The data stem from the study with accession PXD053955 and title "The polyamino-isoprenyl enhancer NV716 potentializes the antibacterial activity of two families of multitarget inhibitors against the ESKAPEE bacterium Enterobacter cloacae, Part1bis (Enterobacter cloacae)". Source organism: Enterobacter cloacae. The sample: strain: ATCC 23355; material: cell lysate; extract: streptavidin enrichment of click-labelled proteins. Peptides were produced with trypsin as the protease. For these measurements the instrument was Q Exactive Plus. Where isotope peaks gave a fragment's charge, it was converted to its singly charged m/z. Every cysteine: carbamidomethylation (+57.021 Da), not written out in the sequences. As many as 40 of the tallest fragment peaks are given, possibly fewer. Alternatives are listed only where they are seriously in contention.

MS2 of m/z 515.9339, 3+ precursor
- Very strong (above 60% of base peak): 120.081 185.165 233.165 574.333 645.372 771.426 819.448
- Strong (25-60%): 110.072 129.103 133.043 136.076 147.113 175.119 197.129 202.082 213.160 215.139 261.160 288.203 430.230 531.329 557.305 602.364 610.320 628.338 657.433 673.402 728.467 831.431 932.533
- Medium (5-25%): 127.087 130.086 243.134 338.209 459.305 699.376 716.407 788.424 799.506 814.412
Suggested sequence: ELISNASDAADK(carb)LR [fairly confident, 90%]
Mods: carbamylation on K12 | Molecular formula: C63H108N20O25 | Error: +0.3 ppm | Bonds covered: 9 of 13 | Stretches of unproven order: E1-L2, I3-A6
Fragment annotation:
  175.119 y1
  215.139 a2
  243.134 b2
  288.203 y2
  338.209 b3-H2O
  459.305 y3
  557.305 y4-NH3
  574.333 y4
  610.320 b6-H2O
  628.338 b6
  645.372 y5
  699.376 y6-NH3
  716.407 y6
  814.412 y7-NH3
  831.431 y7